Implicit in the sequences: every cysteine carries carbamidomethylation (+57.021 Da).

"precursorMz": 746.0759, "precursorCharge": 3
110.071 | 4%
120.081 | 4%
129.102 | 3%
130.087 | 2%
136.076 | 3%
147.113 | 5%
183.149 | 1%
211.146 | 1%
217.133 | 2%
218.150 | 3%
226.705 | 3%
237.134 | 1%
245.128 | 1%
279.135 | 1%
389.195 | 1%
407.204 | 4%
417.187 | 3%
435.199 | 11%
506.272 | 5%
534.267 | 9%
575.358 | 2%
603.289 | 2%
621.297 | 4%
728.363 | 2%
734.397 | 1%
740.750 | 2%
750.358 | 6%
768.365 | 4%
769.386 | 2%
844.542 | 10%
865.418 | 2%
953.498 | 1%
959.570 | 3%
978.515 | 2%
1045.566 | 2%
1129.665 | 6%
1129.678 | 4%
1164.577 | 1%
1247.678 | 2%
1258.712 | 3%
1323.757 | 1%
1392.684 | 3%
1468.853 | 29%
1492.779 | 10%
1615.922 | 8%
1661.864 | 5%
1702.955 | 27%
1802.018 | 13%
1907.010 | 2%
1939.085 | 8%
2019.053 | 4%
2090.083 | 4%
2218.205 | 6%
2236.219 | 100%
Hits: {"IN[Ammonia-loss]SHVSFPLEGLDLRPFLAK": "likely"}
Assignments: 110.071 -> imm H; 120.081 -> imm F; 129.102 -> y1-H2O; 130.087 -> y1-NH3; 147.113 -> y1; 183.149 -> int PL-CO; 211.146 -> int PL; 217.133 -> int FP-CO; 218.150 -> y2; 237.134 -> int HV; 245.128 -> int FP; 407.204 -> a4; 417.187 -> b4-H2O; 435.199 -> b4; 506.272 -> a5; 534.267 -> b5; 575.358 -> y5; 603.289 -> b6-H2O; 621.297 -> b6; 750.358 -> b7-H2O; 768.365 -> b7; 844.542 -> y7; 865.418 -> b8; 953.498 -> b17^2+; 959.570 -> y8; 978.515 -> b9; 1045.566 -> b19^2+; 1129.678 -> y10; 1164.577 -> b11; 1258.712 -> y11; 1392.684 -> b13; 1468.853 -> y13; 1615.922 -> y14; 1661.864 -> b15; 1702.955 -> y15; 1802.018 -> y16; 1939.085 -> y17; 2019.053 -> b18; 2090.083 -> b19; 2236.219 -> prec

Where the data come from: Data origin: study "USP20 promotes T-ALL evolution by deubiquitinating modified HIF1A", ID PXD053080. Species sampled: Homo sapiens. Sample conditions: material: cell lysate immunoprecipitate; genotype: USP20-Flag overexpression; treatment: anti-Flag (USP20-Flag) pull-down. Proteins were proteolysed with trypsin. The measurements were made on Orbitrap Exploris 480. Multiply charged fragments may be listed at their singly charged m/z, since the data were charge-deconvoluted.